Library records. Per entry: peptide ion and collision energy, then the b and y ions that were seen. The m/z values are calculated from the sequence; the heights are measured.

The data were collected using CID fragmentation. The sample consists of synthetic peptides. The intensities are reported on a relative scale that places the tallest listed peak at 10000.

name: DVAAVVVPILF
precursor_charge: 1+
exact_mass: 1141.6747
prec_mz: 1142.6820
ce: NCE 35
MZ: [357.18,456.25,489.31,555.31,588.38,654.38,687.44,751.43,786.51,857.55,864.52,928.59,977.60,1027.66]
height: [100,600,1200,2300,400,5000,400,300,200,200,2000,200,10000,200]
label: ["b(4)","b(5)","y(4)","b(6)","y(5)","b(7)","y(6)","b(8)","y(7)","y(8)","b(9)","y(9)","b(10)","y(10)"]

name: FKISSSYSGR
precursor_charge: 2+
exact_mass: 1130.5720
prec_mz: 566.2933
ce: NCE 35
MZ: [175.12,232.14,276.17,319.17,372.17,389.25,428.71,450.73,476.29,479.24,482.24,492.76,650.35,656.30,743.33,813.41,856.42,957.47,984.51]
height: [100,100,2900,300,300,2300,100,100,700,500,600,1899,400,1899,6401,200,10000,100,200]
label: ["y(1)","y(2)","b(2)","y(3)","y(7)++","b(3)","y(8)++","b(8)++","b(4)","b(9)++","y(4)","y(9)++","b(6)","y(6)","y(7)","b(7)","y(8)","b(9)","y(9)"]

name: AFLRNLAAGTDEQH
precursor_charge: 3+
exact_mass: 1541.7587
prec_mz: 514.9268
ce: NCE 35
MZ: [219.11,284.14,301.67,315.13,343.64,358.22,379.16,393.73,413.18,414.68,429.25,457.76,471.22,488.30,508.29,528.20,565.80,602.34,606.29,629.25,630.32,662.83,686.27,694.35,715.42,757.31,786.46,828.35,857.50,914.52]
height: [500,300,2000,500,800,2500,6899,10000,800,500,5698,2500,1000,800,400,1801,600,300,200,3000,2000,1200,3999,100,1600,3601,3601,400,1400,500]
label: ["b(2)","y(2)","b(5)++","y(5)++","y(6)++","b(6)++","y(7)++","b(7)++","y(3)","y(8)++","b(8)++","b(9)++","y(9)++","b(4)","b(10)++","y(4)","b(11)++","b(5)","y(11)++","y(5)","b(12)++","y(12)++","y(6)","b(13)++","b(6)","y(7)","b(7)","y(8)","b(8)","b(9)"]

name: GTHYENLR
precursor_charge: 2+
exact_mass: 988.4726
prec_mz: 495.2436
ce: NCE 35
MZ: [175.12,288.20,296.14,402.25,416.21,459.20,466.73,531.29,588.24,694.35,702.28,815.37,831.41]
height: [200,200,1000,700,10000,700,700,2000,300,5098,100,200,400]
label: ["y(1)","y(2)","b(3)","y(3)","y(6)++","b(4)","y(7)++","y(4)","b(5)","y(5)","b(6)","b(7)","y(6)"]

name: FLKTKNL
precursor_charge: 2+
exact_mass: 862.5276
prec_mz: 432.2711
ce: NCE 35
MZ: [132.10,246.14,261.16,302.19,309.70,358.74,366.72,374.24,389.25,475.29,490.30,603.38,618.40,716.47,732.44]
height: [100,700,2400,1500,200,1700,4399,500,500,2500,800,10000,2100,1000,300]
label: ["y(1)","y(2)","b(2)","y(5)++","b(5)++","y(6)++","b(6)++","y(3)","b(3)","y(4)","b(4)","y(5)","b(5)","y(6)","b(6)"]

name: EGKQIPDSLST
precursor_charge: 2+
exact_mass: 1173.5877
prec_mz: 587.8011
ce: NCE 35
MZ: [207.10,320.18,327.18,384.70,407.21,428.21,443.22,484.76,494.77,522.24,523.28,528.27,556.31,619.29,653.36,732.38,768.39,855.42,860.44,968.50,988.53,1055.54]
height: [500,100,400,300,300,300,400,900,300,700,400,5898,6602,10000,300,500,400,500,100,1600,200,400]
label: ["y(2)","y(3)","b(6)++","b(7)++","y(4)","b(8)++","b(4)","b(9)++","y(9)++","y(5)","y(10)++","b(10)++","b(5)","y(6)","b(6)","y(7)","b(7)","b(8)","y(8)","b(9)","y(9)","b(10)"]

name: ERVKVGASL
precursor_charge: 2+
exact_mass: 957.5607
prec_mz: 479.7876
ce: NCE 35
MZ: [219.13,286.15,306.70,335.21,347.19,370.72,385.22,414.24,415.27,446.26,513.31,574.36,612.38,669.40,673.42,740.44,827.47]
height: [1786,952,238,238,357,595,595,4285,10000,476,1666,357,1666,833,952,2142,357]
label: ["y(2)","b(2)","b(5)++","b(6)++","y(4)","b(7)++","b(3)","b(8)++","y(8)++","y(5)","b(4)","y(6)","b(5)","b(6)","y(7)","b(7)","b(8)"]

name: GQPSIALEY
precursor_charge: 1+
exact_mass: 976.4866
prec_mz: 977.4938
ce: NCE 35
MZ: [370.17,483.26,495.24,554.29,608.33,667.38,792.41,796.42]
height: [100,700,100,1300,300,3999,8799,10000]
label: ["b(4)","b(5)","y(4)","b(6)","y(5)","b(7)","y(7)","b(8)"]

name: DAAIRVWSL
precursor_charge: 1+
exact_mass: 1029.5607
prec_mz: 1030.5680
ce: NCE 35
MZ: [527.29,626.36,660.38,812.44,844.50,899.47,915.54]
height: [600,200,200,200,200,500,10000]
label: ["b(5)","b(6)","y(5)","b(7)","y(7)","b(8)","y(8)"]

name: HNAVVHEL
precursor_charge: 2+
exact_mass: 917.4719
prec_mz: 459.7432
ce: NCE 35
MZ: [252.11,261.14,323.15,329.67,394.20,398.20,422.21,497.27,521.28,596.34,658.34,667.38,781.42]
height: [1300,300,200,3201,10000,1200,700,500,2400,400,2000,1500,1600]
label: ["b(2)","y(2)","b(3)","b(6)++","b(7)++","y(3)","b(4)","y(4)","b(5)","y(5)","b(6)","y(6)","y(7)"]